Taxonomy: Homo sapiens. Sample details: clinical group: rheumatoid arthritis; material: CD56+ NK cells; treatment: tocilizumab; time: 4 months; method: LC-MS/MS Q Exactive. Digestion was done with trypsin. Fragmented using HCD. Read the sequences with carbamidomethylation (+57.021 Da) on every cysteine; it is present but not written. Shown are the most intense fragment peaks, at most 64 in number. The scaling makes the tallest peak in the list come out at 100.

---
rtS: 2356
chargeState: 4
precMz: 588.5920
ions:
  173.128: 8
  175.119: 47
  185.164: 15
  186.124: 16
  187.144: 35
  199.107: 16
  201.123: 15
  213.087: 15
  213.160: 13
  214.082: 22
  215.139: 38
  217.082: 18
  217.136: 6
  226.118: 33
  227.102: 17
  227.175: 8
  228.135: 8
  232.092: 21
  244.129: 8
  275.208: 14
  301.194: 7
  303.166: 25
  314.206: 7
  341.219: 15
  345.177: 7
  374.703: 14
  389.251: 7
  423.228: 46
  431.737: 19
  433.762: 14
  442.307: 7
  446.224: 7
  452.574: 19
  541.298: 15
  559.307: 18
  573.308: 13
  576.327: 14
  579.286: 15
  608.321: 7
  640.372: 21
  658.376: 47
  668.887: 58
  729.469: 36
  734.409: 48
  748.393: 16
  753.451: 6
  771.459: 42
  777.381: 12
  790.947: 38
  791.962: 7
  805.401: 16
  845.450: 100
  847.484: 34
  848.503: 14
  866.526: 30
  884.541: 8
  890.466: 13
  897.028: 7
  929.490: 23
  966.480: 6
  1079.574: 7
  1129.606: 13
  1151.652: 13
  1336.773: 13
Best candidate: TDKTLVLLMGKEGVHGGLINKK
Est. probability: 99%
Lower-ranked matches: n/a
Source protein: Profilin-1 (PFN1, P07737); Species: Homo sapiens; Order taken from the database: T1-D2, E12-V14, G16-I19
Annotation:
LV-CO internal: 185.164
GK internal: 186.124
TL-CO internal: 187.144
LV internal: 213.160
TL internal: 215.139
b2: 217.082
LL internal: 227.175
IN internal: 228.135
DK internal: 244.129
y2: 275.208
TLV internal: 314.206
LIN internal: 341.219
b3: 345.177
y3: 389.251
y8++: 433.762
b4: 446.224
b5-H2O: 541.298
b5: 559.307
y11++: 576.327
y12++: 640.372
b6: 658.376
y13++: 668.887
y7: 729.469
y14++: 734.409
b7-H2O: 753.451
b7: 771.459
y15++: 790.947
y16++: 847.484
y8: 866.526
b8: 884.541
y17++: 897.028
y11: 1151.652
y13: 1336.773